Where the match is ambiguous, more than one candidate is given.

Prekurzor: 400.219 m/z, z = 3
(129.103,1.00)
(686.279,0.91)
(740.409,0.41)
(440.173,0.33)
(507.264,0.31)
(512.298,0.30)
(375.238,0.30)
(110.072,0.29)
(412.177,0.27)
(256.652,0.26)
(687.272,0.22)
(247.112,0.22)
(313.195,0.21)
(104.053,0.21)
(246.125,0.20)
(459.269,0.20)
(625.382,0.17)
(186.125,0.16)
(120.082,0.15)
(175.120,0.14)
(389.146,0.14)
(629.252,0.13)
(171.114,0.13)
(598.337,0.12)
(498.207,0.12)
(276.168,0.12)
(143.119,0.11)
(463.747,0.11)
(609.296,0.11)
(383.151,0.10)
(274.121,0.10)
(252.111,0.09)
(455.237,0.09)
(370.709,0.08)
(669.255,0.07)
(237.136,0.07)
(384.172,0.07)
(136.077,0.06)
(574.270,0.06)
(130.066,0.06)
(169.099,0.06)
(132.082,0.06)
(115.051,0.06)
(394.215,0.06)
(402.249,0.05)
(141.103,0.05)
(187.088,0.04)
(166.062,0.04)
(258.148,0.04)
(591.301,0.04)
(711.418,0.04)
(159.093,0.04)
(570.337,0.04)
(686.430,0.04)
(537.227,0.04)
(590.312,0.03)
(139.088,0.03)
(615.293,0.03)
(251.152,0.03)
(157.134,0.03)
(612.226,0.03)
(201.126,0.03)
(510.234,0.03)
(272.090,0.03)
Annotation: 175.120 y1 | 276.168 y2 | 375.238 y3 | 512.298 y4 | 256.652 y4^2+ | 625.382 y5 | 313.195 y5^2+ | 740.409 y6 | 370.709 y6^2+ | 463.747 y7^2+ | 507.264 y8^2+ | 186.125 b2 | 574.270 b5 | 455.237 y7-NH3^2+ | 169.099 b2-NH3 | 394.215 precursor-H2O^3+ | 389.146 internal SWD | 110.072 immonium H | 159.093 immonium W
Proposed peptides:
* GKSWDLHVTR | 99%
Cleavages seen: 8 of 9 | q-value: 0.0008 | Protein match: Citramalate synthase (SAMN02745219_01096, A0A1M6E4K7) | Neutral mass: 1197.635 Da | Order not shown by the fragments: G1-K2

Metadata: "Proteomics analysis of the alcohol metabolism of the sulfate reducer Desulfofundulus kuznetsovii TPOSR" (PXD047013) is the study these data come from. The biological source of the sample is Desulfofundulus sp. TPOSR. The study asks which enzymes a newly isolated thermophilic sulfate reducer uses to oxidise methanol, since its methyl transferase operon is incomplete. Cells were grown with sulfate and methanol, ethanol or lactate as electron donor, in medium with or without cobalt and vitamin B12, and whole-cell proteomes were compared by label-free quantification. Proteolytic enzyme: trypsin. Acquired on Orbitrap Exploris 480 with HCD.